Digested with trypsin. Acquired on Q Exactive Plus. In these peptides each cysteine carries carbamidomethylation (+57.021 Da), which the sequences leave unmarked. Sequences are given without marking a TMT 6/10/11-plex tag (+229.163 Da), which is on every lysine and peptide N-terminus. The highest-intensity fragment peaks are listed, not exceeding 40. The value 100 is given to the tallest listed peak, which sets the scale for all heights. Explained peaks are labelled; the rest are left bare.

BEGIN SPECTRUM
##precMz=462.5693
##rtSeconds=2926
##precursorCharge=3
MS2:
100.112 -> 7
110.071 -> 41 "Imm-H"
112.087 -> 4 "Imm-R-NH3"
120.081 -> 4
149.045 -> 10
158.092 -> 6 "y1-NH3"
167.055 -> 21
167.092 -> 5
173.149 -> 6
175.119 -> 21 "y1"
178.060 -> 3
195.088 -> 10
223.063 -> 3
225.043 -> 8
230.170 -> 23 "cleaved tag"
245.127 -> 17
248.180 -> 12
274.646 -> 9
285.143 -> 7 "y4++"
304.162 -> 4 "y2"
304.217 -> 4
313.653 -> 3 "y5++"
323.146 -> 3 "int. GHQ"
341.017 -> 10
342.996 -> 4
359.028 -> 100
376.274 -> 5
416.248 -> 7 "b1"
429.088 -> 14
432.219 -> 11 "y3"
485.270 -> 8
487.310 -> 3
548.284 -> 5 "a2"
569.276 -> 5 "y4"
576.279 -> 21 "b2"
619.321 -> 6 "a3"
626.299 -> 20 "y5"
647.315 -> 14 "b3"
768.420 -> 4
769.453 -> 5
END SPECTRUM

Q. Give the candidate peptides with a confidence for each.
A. WCAIGHQER
Probability: 0.99